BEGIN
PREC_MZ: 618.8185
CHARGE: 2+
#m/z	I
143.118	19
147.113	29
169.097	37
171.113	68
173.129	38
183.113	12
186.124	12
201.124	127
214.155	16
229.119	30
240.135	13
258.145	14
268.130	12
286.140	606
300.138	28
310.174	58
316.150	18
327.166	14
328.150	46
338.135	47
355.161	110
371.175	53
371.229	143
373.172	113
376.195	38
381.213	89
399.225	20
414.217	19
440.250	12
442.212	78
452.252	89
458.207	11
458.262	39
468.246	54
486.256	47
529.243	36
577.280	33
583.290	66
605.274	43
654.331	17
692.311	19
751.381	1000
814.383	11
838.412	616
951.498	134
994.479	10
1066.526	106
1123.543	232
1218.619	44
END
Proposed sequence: LGDLSPAMAAYK
Assignment confidence: almost certain
Calculated mass: 1235.6220 Da
Precursor error: +0.4 ppm
Bonds covered: 11 of 11
Source protein: Gem-associated protein 5 (Gemin5, Q8BX17)
Residues: 1262-1273
Neutral mass: 1235.622 Da
Peaks accounted for:
147.113 → y1
310.174 → y2
381.213 → y3
452.252 → y4
583.290 → y5
654.331 → y6
751.381 → y7
376.195 → y7 2+
838.412 → y8
951.498 → y9
1066.526 → y10
1123.543 → y11
171.113 → b2
286.140 → b3
399.225 → b4
486.256 → b5
268.130 → b3-H2O
468.246 → b5-H2O
143.118 → a2
258.145 → a3
371.229 → a4
458.262 → a5
169.097 → int. PA
173.129 → int. LS-CO
183.113 → int. LS-H2O
201.124 → int. LS
229.119 → int. DL
300.138 → int. PAM
316.150 → int. DLS
371.175 → int. PAMA
373.172 → int. GDLS
442.212 → int. PAMAA
605.274 → int. PAMAAY

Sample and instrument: The sample was taken from Mus musculus. The sample: material: RNA pull-down eluate from differentiated neuronal cell lysate; extract: desthiobiotinylated RNA affinity purification. Protease: trypsin. MS used: Q Exactive HF. Multiply charged fragments may be listed at their singly charged m/z, since the data were charge-deconvoluted.